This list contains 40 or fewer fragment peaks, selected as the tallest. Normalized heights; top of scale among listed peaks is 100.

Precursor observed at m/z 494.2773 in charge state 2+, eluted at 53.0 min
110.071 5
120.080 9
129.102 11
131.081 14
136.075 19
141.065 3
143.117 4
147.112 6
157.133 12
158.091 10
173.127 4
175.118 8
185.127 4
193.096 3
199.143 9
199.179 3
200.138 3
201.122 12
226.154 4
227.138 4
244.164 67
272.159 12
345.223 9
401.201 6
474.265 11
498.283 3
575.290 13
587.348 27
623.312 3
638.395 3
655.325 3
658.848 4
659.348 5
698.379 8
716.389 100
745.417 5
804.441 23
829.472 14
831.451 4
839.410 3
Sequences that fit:
1. (+57.02)-TIEIEGLR (prob. 75%)
2. another sequence or form (prob. 25%)
Fragment ions: a1 131.081 | y1-NH3 158.091 | y1 175.118 | a2 244.164 | b2 272.159 | y3 345.223 | b3 401.201 | y4 474.265 | y5 587.348 | y6-H2O 698.379 | y6 716.389 | y7 829.472

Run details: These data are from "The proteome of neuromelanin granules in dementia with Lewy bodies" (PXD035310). Taxonomy: Homo sapiens. Proteins were proteolysed with trypsin. The mass spectrometer used was Orbitrap Fusion Lumos, with HCD as the fragmentation method.